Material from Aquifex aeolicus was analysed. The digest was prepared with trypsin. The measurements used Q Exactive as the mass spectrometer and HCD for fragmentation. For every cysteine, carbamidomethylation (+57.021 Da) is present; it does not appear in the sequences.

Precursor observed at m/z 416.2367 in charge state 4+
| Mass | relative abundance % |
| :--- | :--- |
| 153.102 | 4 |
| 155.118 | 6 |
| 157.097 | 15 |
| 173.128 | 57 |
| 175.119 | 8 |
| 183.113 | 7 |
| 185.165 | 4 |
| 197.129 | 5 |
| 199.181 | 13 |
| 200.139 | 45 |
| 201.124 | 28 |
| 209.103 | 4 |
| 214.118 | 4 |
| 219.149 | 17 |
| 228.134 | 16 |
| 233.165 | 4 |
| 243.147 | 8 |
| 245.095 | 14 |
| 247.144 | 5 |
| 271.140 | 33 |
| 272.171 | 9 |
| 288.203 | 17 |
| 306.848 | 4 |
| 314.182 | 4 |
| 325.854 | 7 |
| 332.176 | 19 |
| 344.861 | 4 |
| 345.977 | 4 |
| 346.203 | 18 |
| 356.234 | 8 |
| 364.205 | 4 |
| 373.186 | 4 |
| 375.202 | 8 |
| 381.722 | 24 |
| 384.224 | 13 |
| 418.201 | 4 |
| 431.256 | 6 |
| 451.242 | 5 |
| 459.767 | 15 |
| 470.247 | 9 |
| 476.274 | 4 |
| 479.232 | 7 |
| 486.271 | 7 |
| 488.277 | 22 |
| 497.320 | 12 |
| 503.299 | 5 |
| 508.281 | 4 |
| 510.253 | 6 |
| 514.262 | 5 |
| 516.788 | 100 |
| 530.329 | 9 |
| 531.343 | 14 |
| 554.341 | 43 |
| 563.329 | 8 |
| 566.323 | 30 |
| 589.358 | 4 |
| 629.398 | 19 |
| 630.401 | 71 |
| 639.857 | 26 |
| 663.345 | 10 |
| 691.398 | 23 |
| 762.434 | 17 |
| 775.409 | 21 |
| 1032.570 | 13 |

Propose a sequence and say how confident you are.
GVNIFVGGGVAHGPKPR, high

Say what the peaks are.
157.10 (b_2) | 175.12 (y_1) | 200.14 (internal NI-CO) | 209.10 (internal AH) | 214.12 (internal VN) | 219.15 (internal FV-CO) | 228.13 (internal NI) | 243.15 (a_3) | 247.14 (internal FV) | 271.14 (b_3) | 272.17 (y_2) | 306.85 (y_9^3) | 325.85 (y_10^3) | 344.86 (y_11^3) | 346.20 (y_6^2) | 375.20 (internal NIF) | 381.72 (y_7^2) | 384.22 (b_4) | 431.26 (y_8^2) | 459.77 (y_9^2) | 488.28 (y_10^2) | 497.32 (y_4) | 514.26 (b_5-NH3) | 516.79 (y_11^2) | 554.34 (y_5) | 566.32 (y_12^2) | 639.86 (y_13^2) | 691.40 (y_6) | 762.43 (y_7) | 1032.57 (y_11)

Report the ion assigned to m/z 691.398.
Assignment for m/z 691.398: y_6, i.e. the last 6 residues (HGPKPR), charge 1+.

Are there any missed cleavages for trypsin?
There are none.

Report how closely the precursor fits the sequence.
Calculated m/z: 416.2363; error: +0.9 ppm.

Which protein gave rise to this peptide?
Large ribosomal subunit protein uL4 (rplD, O66432), residues 68 to 84.